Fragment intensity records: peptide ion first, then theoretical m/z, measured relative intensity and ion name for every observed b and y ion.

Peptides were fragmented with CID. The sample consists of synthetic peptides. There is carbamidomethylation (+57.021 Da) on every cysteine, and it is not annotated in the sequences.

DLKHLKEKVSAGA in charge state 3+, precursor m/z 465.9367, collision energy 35
    147.076 [6] <y2>
    229.118 [6] <b2>
    368.229 [22] <b6^2>
    395.227 [12] <y8^2>
    432.751 [6] <b7^2>
    451.769 [25] <y9^2>
    494.272 [3] <b4>
    520.298 [59] <y10^2>
    532.309 [9] <y6>
    546.332 [6] <b9^2>
    584.346 [100] <y11^2>
    589.848 [6] <b10^2>
    607.356 [12] <b5>
    625.367 [37] <b11^2>
    640.888 [6] <y12^2>
    653.878 [28] <b12^2>
    661.352 [31] <y7>
    789.446 [6] <y8>

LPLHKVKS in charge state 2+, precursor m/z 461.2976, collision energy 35
    211.144 [11] <b2>
    234.145 [7] <y2>
    299.687 [2] <y5^2>
    324.228 [6] <b3>
    333.213 [6] <y3>
    356.229 [19] <y6^2>
    404.756 [85] <y7^2>
    408.776 [100] <b7^2>
    461.308 [2] <y4>
    589.382 [6] <b5>
    598.367 [20] <y5>
    688.450 [10] <b6>
    711.451 [15] <y6>
    808.504 [6] <y7>

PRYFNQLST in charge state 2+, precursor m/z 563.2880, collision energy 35
    207.098 [13] <y2>
    254.161 [10] <b2>
    320.182 [2] <y3>
    339.672 [2] <b5^2>
    403.701 [28] <b6^2>
    417.224 [3] <b3>
    448.240 [6] <y4>
    460.243 [51] <b7^2>
    503.759 [100] <b8^2>
    514.762 [2] <y8^2>
    678.336 [12] <b5>
    806.394 [34] <b6>
    872.415 [4] <y7>
    919.478 [69] <b7>
    1006.510 [5] <b8>

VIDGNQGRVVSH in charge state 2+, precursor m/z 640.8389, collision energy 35
    213.160 [4] <b2>
    243.109 [27] <y2>
    328.187 [2] <b3>
    342.177 [6] <y3>
    391.717 [2] <y7^2>
    420.720 [1] <b8^2>
    441.246 [6] <y4>
    448.738 [2] <y8^2>
    470.254 [3] <b9^2>
    477.249 [87] <y9^2>
    499.251 [4] <b5>
    519.788 [1] <b10^2>
    534.763 [83] <y10^2>
    563.304 [5] <b11^2>
    591.305 [20] <y11^2>
    597.347 [9] <y5>
    627.310 [4] <b6>
    654.368 [19] <y6>
    782.427 [12] <y7>
    840.432 [9] <b8>
    896.470 [7] <y8>
    939.501 [18] <b9>
    953.491 [11] <y9>
    1038.569 [100] <b10>
    1068.518 [34] <y10>
    1125.601 [68] <b11>

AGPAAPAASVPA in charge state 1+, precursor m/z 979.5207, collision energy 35
    368.193 [2] <b5>
    465.246 [6] <b6>
    536.283 [37] <b7>
    607.320 [10] <b8>
    612.335 [7] <y7>
    683.372 [2] <y8>
    694.352 [5] <b9>
    793.420 [100] <b10>
    851.462 [3] <y10>
    890.473 [3] <b11>

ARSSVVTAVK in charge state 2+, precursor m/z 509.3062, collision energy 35
    147.113 [6] <y1>
    228.146 [6] <b2>
    246.181 [18] <y2>
    317.218 [7] <y3>
    351.201 [7] <b7^2>
    386.719 [100] <b8^2>
    418.266 [15] <y4>
    436.253 [7] <b9^2>
    473.788 [4] <y9^2>
    501.278 [47] <b5>
    517.334 [2] <y5>
    600.346 [17] <b6>
    701.394 [16] <b7>
    703.435 [3] <y7>
    772.431 [83] <b8>
    790.467 [12] <y8>
    871.500 [80] <b9>

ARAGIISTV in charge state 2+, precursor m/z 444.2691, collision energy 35
    219.134 [29] <y2>
    228.146 [8] <b2>
    299.183 [5] <b3>
    306.166 [45] <y3>
    335.206 [5] <b7^2>
    356.204 [8] <b4>
    385.730 [80] <b8^2>
    408.751 [18] <y8^2>
    419.250 [23] <y4>
    469.288 [40] <b5>
    582.372 [100] <b6>
    589.356 [2] <y6>
    660.393 [9] <y7>
    669.404 [45] <b7>
    770.452 [49] <b8>

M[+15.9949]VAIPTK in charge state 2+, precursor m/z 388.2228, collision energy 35
    147.113 [2] <y1>
    247.111 [22] <b2>
    248.160 [3] <y2>
    318.148 [21] <b3>
    345.213 [44] <y3>
    431.232 [16] <b4>
    458.297 [16] <y4>
    529.334 [100] <y5>
    628.403 [6] <y6>
    629.333 [4] <b6>

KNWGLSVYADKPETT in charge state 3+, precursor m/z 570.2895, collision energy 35
    381.187 [18] <y7^2>
    393.219 [18] <b7^2>
    447.209 [24] <y4>
    462.719 [94] <y8^2>
    474.751 [53] <b8^2>
    510.269 [76] <b9^2>
    512.253 [6] <y9^2>
    555.769 [12] <y10^2>
    599.330 [18] <b5>
    631.830 [35] <b11^2>
    686.362 [18] <b6>
    690.330 [82] <y6>
    744.878 [41] <b13^2>
    761.368 [71] <y7>
    785.430 [82] <b7>
    795.402 [100] <b14^2>
    924.431 [35] <y8>
    948.494 [18] <b8>

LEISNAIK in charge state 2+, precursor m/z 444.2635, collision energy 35
    147.113 [2] <y1>
    243.134 [48] <b2>
    260.197 [1] <y2>
    356.218 [5] <b3>
    532.309 [18] <y5>
    628.330 [1] <b6>
    645.393 [100] <y6>
    741.414 [2] <b7>
    774.436 [6] <y7>